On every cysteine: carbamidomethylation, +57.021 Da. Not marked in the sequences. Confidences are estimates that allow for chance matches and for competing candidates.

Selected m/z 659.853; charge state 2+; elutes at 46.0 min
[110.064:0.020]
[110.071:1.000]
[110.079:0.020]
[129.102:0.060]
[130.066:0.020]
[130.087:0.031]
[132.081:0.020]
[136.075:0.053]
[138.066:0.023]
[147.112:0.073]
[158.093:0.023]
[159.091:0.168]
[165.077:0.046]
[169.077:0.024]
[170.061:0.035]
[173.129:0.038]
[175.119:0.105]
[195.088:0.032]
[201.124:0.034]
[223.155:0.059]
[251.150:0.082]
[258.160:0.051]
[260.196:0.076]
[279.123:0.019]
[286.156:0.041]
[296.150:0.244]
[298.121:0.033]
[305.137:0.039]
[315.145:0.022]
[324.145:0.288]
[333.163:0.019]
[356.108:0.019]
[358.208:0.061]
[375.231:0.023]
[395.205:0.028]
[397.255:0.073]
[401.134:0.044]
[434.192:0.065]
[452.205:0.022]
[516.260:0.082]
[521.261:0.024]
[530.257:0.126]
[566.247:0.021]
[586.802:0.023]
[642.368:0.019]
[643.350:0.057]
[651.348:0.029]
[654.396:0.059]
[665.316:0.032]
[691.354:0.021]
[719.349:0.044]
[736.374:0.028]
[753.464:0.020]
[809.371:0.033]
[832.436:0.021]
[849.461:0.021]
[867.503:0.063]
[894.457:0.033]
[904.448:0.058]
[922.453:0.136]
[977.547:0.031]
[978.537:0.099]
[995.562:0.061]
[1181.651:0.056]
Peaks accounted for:
147.11,y1 +K
260.20,y2 +I
397.26,y3 +H
654.40,y6 +GSL
753.46,y7 +V
867.50,y8 +N
995.56,y9 +Q
1181.65,y10 +W
324.15,b2 +HW
452.21,b3 +Q
566.25,b4 +N
665.32,b5 +V
333.16,b5 2+
809.37,b7 +GS
922.45,b8 +L
530.26,b9 2+ +H
586.80,b10 2+ +I
129.10,y1-H2O
130.09,y1-NH3
977.55,y9-H2O
978.54,y9-NH3
434.19,b3-H2O
904.45,b8-H2O
521.26,b9-H2O 2+
296.15,a2
894.46,a8
651.35,precursor-NH3 2+
173.13,internal SL-CO
201.12,internal SL
223.16,internal LH-CO
251.15,internal LH
315.15,internal WQ
395.21,internal GSLH
110.07,imm H
159.09,imm W
Ranking:
* HWQNVGSLHIK 99%
Molecular formula: C60H91N19O15
Calculated mass: 1317.6942 Da
Matched intensity: 76%
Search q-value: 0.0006
Measured neutral mass: 1317.691 Da
Residues whose order the peaks leave open: G6-S7

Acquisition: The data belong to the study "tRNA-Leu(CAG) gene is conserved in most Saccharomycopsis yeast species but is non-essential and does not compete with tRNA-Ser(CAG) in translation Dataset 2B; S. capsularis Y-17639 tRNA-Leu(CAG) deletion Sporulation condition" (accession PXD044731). Sample from Saccharomycopsis capsularis. Digested with trypsin. Fragmentation: HCD; instrument: Q Exactive.